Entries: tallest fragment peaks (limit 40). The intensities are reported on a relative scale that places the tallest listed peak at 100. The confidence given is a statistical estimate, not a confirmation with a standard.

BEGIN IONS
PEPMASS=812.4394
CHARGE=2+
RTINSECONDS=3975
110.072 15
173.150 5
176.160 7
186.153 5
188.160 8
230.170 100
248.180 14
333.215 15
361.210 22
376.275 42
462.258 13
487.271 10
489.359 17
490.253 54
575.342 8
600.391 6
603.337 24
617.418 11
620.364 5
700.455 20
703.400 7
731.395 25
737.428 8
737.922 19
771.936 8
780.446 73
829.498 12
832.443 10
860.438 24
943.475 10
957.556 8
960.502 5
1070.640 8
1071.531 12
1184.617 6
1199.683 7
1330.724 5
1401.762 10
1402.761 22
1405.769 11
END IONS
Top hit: (+229.16)-MELQEM(+15.99)QLK(+229.16), 60% or (+229.16)-MEIQEM(+15.99)QLK(+229.16), 35%
The I/L forms fit the peaks equally well.
Fragment matches (top candidate):
intact tag 230.17
a_1 333.22
b_1 361.21
y_1 376.28
a_2 462.26
y_2 489.36
b_2 490.25
a_3 575.34
y_3-NH3 600.39
b_3 603.34
y_3 617.42
y_4-CH4SO 700.46
a_4 703.40
b_4 731.40
parent-CH4SO++ 780.45
y_5-CH4SO 829.50
a_5 832.44
b_5 860.44
b_6-CH4SO 943.48
y_6-CH4SO 957.56
y_7-CH4SO 1070.64
b_7-CH4SO 1071.53
b_8-CH4SO 1184.62
y_8-CH4SO 1199.68

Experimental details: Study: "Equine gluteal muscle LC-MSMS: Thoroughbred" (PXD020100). The sample under study is from Equus caballus. The study asks which muscle proteins and pathways underlie susceptibility to recurrent exertional rhabdomyolysis in Thoroughbred racehorses. Gluteus medius biopsies from race-trained mares taken after exercise were compared between healthy controls and RER-susceptible horses (between episodes) by TMT-labelled quantitative proteomics; dantrolene-treated susceptible horses were studied by RNA-seq. The single deposited run is a merged TMT11 multiplex containing all samples. Cleaved with trypsin. The peptides were measured on Q Exactive HF.